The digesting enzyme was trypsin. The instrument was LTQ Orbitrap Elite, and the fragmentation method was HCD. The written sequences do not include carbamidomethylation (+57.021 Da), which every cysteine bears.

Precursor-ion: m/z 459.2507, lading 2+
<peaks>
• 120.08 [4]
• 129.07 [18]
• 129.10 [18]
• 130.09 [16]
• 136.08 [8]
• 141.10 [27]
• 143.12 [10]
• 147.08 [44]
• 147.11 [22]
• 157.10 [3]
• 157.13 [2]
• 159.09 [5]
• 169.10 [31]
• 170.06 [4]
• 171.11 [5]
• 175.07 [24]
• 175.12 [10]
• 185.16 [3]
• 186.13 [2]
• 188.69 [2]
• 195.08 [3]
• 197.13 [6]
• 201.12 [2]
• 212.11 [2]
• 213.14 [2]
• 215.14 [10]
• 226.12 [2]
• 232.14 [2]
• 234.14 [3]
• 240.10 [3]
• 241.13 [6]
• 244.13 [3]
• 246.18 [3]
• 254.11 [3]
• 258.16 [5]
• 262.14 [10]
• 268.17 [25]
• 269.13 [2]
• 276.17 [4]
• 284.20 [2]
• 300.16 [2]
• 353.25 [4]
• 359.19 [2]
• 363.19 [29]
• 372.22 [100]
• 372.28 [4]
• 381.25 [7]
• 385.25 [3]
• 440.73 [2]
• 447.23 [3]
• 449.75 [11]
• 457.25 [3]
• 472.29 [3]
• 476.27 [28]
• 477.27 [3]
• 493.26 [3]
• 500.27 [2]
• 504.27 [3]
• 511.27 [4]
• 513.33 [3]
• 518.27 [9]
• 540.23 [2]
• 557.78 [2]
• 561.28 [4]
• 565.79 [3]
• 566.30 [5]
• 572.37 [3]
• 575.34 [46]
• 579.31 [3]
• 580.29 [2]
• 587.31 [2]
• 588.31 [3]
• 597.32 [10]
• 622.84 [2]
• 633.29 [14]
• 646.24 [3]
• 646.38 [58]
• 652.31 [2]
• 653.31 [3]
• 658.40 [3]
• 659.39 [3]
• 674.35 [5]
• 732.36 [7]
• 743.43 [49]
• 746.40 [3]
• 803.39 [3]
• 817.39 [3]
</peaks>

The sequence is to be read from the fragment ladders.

The precursor has m/z 459.2507 and charge 2+, which gives a neutral mass of 916.487 Da.

y series read C-terminus first; origin at water plus a proton (19.018):
y1 147.11: +128.09 = K
y2 262.14: +115.03 = D
y3 363.19: +101.05 = T
y4 476.27: +113.08 = L/I
y5 575.34: +99.07 = V
y6 646.38: +71.04 = A
y7 743.43: +97.05 = P
Between the last y ion and the whole peptide (MH+): 174.06 = perhaps S + S

Partial sequence: [174.06 Da]PAVLTDK. I and L are not distinguished.

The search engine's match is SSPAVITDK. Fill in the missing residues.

174.06 = SS (calculated 174.064)
Its calculated mass is 916.487 Da, and the precursor gives 916.487.

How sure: firm
Annotation: {"372.22": "y7++", "646.38": "y6", "743.43": "y7", "575.34": "y5", "147.08": "a2", "169.10": "internal PA", "363.19": "y3", "476.27": "y4", "141.10": "internal PA-CO", "268.17": "internal PAV", "175.07": "b2", "147.11": "y1", "129.10": "y1-H2O", "130.09": "y1-NH3", "215.14": "internal IT", "143.12": "internal AV-CO", "597.32": "internal PAVITD", "262.14": "y2", "381.25": "internal PAVI", "197.13": "internal IT-H2O", "171.11": "internal AV", "244.13": "a3", "254.11": "b3-H2O", "284.20": "internal AVI"}